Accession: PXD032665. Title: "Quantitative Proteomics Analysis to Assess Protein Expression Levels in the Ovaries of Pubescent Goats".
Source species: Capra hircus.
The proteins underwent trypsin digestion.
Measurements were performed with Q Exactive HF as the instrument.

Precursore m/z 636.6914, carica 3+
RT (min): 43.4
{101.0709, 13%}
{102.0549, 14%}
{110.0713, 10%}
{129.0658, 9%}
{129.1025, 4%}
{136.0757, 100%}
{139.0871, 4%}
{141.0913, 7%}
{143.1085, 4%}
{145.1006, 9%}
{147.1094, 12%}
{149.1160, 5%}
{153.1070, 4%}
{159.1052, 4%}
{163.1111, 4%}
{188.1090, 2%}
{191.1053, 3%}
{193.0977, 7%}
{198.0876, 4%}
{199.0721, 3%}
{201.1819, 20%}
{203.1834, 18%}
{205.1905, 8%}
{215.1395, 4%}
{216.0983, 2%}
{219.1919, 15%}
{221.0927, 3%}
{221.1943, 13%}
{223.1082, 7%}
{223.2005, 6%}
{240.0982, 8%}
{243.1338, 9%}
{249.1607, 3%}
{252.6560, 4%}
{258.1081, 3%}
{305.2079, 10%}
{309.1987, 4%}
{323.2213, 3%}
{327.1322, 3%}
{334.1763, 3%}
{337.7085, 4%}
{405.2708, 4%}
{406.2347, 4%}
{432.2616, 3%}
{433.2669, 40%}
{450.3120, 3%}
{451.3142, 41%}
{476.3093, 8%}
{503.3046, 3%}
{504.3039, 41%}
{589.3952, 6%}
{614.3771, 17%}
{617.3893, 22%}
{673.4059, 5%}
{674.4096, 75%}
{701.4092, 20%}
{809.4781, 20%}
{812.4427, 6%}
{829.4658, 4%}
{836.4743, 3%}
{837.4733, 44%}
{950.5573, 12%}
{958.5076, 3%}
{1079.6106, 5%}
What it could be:
1. [iTRAQ8plex]-QALGYLEQSYK[iTRAQ8plex] (0.99)
PTMs: an iTRAQ 8-plex tag on the N-terminus and an iTRAQ 8-plex tag on K11 | Matched intensity: 72% | Protein: Nuclear pore complex protein Nup93 (NUP93, A0A8C2RNI1) | Taxon: Capra hircus | Neutral mass: 1907.052 Da | Order not shown by the fragments: none
Assigned peaks:
imm. Y	136.0757
b4	674.4096
b5	837.4733
y1	451.3142
b2	504.3039
b1	433.2669
b3	617.3893
a5	809.4781
y3	701.4092
y2	614.3771
imm. E	102.0549
imm. Q	101.0709
b6	950.5573
whole tag	305.2079
internal LE	243.1338
a2	476.3093
internal EQ-H2O	240.0982
internal GY-CO	193.0977
a3	589.3952
y4-NH3	812.4427
y4-H2O++	406.2347
y4	829.4658
internal QS-H2O	198.0876
internal LE-CO	215.1395
a1	405.2708
y5	958.5076
internal GY	221.0927
internal EQ	258.1081
internal LGY	334.1763
internal QS	216.0983